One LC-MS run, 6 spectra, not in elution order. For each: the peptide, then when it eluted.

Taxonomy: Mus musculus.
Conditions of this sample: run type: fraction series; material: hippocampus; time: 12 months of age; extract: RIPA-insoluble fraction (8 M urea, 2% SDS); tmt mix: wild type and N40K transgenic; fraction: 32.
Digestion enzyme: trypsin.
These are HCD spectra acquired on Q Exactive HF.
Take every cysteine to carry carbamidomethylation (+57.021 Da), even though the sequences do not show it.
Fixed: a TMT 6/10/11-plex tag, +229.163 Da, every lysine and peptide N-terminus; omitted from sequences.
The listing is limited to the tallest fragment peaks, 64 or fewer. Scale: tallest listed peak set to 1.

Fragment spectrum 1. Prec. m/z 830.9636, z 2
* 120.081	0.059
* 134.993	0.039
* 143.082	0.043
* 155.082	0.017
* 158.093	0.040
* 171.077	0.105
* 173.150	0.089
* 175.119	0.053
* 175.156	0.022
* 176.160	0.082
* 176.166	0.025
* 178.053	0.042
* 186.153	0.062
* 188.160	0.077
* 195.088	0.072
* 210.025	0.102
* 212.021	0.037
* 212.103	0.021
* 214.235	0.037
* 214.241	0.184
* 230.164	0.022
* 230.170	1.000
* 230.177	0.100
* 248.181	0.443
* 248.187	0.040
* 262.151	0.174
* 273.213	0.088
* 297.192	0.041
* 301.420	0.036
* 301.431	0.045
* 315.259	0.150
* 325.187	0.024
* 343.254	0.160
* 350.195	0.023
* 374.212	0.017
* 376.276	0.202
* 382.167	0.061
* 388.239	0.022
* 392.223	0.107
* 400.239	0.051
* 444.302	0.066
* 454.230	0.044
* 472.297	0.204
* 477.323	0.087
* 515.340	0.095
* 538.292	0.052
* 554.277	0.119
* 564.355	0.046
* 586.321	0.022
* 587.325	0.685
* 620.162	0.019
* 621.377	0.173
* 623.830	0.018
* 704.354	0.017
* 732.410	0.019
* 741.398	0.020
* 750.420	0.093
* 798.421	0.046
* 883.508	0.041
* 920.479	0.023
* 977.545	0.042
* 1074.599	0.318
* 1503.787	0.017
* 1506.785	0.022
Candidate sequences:
1. LEDPGGLEGSTK - high
Annotated peaks: y1 +K 376.276; y2 +T 477.323; y3 +S 564.355; y4 +G 621.377; y5 +E 750.420; y8 +GGL 977.545; y9 +P 1074.599; b1 +L 343.254; b2 +E 472.297; b3 +D 587.325; b5 +PG 741.398; b6 +G 798.421; y5-18 732.410; a1 315.259; a2 444.302; internal-PGG 212.103; internal-PGGL 325.187; internal-PGGLE 454.230; whole tag 230.170
RT (min): 43.7

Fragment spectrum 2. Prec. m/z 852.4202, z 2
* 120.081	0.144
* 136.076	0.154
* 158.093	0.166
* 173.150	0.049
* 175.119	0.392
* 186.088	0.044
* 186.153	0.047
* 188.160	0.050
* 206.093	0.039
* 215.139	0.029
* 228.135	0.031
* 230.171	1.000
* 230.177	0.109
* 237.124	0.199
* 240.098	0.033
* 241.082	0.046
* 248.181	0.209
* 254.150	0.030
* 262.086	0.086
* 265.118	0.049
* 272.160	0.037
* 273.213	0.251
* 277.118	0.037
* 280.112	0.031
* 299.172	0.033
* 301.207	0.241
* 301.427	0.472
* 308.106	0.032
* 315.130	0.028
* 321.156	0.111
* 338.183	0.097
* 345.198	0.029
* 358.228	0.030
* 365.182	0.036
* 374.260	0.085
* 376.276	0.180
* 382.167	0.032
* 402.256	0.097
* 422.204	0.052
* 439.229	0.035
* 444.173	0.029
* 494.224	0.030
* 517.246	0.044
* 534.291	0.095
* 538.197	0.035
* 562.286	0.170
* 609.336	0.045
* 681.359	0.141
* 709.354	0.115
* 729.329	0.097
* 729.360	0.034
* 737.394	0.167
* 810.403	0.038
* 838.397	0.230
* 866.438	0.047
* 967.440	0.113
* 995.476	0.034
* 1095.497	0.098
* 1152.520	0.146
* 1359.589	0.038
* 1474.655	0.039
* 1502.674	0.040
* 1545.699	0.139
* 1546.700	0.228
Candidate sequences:
1. ATCFEEQGITYR - high
Annotated peaks: y1 +R 175.119; y2 +Y 338.183; y3 +T 439.229; y5 +GI 609.336; y6 +Q 737.394; y7 +E 866.438; y8 +E 995.476; b1 +A 301.207; b2 +T 402.256; b3 +C 562.286; b4 +F 709.354; b5 +E 838.397; b6 +E 967.440; b7 +Q 1095.497; b8 +G 1152.520; y1-17 158.093; y2-17 321.156; y3-17 422.204; a1 273.213; a2 374.260; a3 534.291; a4 681.359; a5 810.403; internal-QG 186.088; internal-IT 215.139; internal-TY-28 237.124; internal-GIT-18 254.150; internal-TC 262.086; internal-TY 265.118; internal-GIT 272.160; internal-FE 277.118; internal-CF-28 280.112; internal-QGI 299.172; internal-CF 308.106; internal-EQG 315.130; internal-EEQG 444.173; internal-TCFE 538.197; immonium F 120.081; immonium Y 136.076; whole tag 230.171
RT (min): 42.9

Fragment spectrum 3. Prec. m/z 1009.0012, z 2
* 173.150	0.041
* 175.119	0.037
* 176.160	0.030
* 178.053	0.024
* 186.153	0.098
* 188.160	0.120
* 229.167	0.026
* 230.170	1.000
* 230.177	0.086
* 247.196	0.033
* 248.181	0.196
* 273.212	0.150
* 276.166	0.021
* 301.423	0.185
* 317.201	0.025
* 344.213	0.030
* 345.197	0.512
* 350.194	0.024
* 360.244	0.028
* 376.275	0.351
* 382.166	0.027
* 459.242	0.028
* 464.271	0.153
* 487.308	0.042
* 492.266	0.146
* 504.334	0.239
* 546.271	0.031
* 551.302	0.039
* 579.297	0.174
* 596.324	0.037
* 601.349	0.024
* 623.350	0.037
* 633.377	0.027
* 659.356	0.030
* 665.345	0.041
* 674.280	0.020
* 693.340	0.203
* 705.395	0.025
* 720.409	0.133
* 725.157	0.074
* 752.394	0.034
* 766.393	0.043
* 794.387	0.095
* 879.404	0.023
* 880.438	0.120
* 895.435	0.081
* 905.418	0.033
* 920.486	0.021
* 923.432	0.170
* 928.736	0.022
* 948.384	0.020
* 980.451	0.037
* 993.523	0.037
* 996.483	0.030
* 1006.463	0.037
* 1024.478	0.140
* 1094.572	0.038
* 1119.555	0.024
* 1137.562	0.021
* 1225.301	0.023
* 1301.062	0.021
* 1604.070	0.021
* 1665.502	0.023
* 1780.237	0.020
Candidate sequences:
1. DFSNTETLCSEQK - high
Annotated peaks: y1 +K 376.275; y2 +Q 504.334; y3 +E 633.377; y4 +S 720.409; y5 +C 880.438; y6 +L 993.523; y7 +T 1094.572; b1 +D 345.197; b2 +F 492.266; b3 +S 579.297; b4 +N 693.340; b5 +T 794.387; b6 +E 923.432; b7 +T 1024.478; b8 +L 1137.562; y2-17 487.308; b6-18 905.418; b7-18 1006.463; b8-18 1119.555; a1 317.201; a2 464.271; a3 551.302; a4 665.345; a5 766.393; a6 895.435; a7 996.483; whole tag 230.170
RT (min): 40.7

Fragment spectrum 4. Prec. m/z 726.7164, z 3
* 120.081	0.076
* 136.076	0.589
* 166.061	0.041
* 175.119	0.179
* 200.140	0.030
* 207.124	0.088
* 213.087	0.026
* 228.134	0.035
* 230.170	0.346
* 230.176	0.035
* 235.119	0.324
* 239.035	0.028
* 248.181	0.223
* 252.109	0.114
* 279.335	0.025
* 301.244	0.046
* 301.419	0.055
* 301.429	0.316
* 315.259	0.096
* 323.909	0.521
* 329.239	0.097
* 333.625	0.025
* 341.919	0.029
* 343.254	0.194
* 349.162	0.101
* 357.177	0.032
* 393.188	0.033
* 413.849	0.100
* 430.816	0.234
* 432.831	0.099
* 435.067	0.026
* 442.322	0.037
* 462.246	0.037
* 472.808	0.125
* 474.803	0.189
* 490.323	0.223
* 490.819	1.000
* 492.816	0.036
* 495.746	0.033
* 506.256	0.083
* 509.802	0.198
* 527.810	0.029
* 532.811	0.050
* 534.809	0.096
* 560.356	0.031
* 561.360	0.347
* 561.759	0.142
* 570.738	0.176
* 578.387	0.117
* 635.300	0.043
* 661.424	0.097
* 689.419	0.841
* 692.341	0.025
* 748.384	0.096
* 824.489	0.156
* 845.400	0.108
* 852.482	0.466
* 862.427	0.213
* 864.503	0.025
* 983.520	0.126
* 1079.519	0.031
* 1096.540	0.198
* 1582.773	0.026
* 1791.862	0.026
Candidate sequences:
1. IFAQYMVPHNLETTER - high
Annotated peaks: y1 +R 175.119; y4 +TTE 506.256; y5 +E 635.300; y6 +L 748.384; y7 +N 862.427; y9 +PH 1096.540; b1 +I 343.254; b2 +F 490.323; b3 +A 561.360; b4 +Q 689.419; b5 +Y 852.482; b6 +M 983.520; y7-17 845.400; y9-17 1079.519; a1 315.259; a4 661.424; a5 824.489; internal-NL-28 200.140; internal-PH-28 207.124; internal-NL 228.134; internal-PH 235.119; internal-HN 252.109; internal-PHN 349.162; internal-NLE 357.177; internal-PHNL 462.246; internal-PHNLET 692.341; immonium F 120.081; immonium Y 136.076; whole tag 230.170
RT (min): 76.2

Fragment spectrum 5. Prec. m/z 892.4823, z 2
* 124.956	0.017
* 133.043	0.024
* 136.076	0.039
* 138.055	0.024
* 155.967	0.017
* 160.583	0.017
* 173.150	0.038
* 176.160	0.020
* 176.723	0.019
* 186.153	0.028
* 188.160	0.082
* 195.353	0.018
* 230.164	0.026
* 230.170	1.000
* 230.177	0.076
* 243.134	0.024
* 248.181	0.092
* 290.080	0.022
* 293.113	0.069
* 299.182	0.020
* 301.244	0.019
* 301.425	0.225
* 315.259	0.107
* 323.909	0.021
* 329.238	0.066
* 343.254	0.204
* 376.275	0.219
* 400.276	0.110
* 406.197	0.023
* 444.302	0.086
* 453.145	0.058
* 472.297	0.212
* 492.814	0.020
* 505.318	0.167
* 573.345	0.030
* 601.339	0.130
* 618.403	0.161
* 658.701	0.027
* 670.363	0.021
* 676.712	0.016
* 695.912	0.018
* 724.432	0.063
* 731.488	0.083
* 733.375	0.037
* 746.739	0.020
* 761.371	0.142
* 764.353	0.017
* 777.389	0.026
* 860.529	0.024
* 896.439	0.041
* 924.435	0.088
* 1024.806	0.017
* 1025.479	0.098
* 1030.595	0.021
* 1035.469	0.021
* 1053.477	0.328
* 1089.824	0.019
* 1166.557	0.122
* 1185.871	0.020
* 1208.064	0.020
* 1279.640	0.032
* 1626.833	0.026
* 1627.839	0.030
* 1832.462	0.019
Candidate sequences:
1. LEECYEIIEK - high
Annotated peaks: y1 +K 376.275; y2 +E 505.318; y3 +I 618.403; y4 +I 731.488; y5 +E 860.529; b1 +L 343.254; b2 +E 472.297; b3 +E 601.339; b4 +C 761.371; b5 +Y 924.435; b6 +E 1053.477; b7 +I 1166.557; b8 +I 1279.640; b6-18 1035.469; a1 315.259; a2 444.302; a3 573.345; a4 733.375; a5 896.439; a6 1025.479; internal-EI 243.134; internal-EC 290.080; internal-YE 293.113; internal-YEI 406.197; internal-ECY 453.145; immonium C(cam) 133.043; immonium Y 136.076; whole tag 230.170
RT (min): 66.9

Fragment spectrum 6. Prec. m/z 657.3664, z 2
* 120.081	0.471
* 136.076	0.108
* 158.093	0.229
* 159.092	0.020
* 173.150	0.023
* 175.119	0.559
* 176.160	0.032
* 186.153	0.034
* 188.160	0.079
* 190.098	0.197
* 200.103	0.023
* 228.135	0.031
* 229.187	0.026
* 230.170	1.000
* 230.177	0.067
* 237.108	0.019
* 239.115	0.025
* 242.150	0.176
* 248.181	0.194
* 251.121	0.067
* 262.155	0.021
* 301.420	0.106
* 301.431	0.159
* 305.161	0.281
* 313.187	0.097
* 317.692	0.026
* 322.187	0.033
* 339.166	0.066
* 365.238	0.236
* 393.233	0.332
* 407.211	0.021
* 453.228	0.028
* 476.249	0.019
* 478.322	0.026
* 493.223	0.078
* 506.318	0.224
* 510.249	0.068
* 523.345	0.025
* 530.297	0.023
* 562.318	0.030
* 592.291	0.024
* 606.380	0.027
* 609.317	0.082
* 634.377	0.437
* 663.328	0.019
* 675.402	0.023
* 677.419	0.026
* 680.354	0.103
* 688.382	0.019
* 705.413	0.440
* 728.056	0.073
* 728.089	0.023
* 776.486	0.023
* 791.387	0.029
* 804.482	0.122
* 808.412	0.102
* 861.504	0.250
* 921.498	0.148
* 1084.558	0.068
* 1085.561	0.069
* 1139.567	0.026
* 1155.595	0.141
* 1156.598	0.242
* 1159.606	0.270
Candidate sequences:
1. YLQAVGMFR - high
Annotated peaks: y1 +R 175.119; y2 +F 322.187; y3 +M 453.228; y4 +G 510.249; y5 +V 609.317; y5(2+) 305.161; y6 +A 680.354; y7 +Q 808.412; y8 +L 921.498; b1 +Y 393.233; b2 +L 506.318; b3 +Q 634.377; b4 +A 705.413; b5 +V 804.482; b6 +G 861.504; y1-17 158.093; y4-17 493.223; y5-17 592.291; y6-17 663.328; y7-17 791.387; b4-17 688.382; a1 365.238; a2 478.322; a3 606.380; a4 677.419; a5 776.486; internal-QA 200.103; internal-AVG 228.135; internal-LQ 242.150; internal-LQA 313.187; immonium F 120.081; immonium Y 136.076; whole tag 230.170
RT (min): 71.8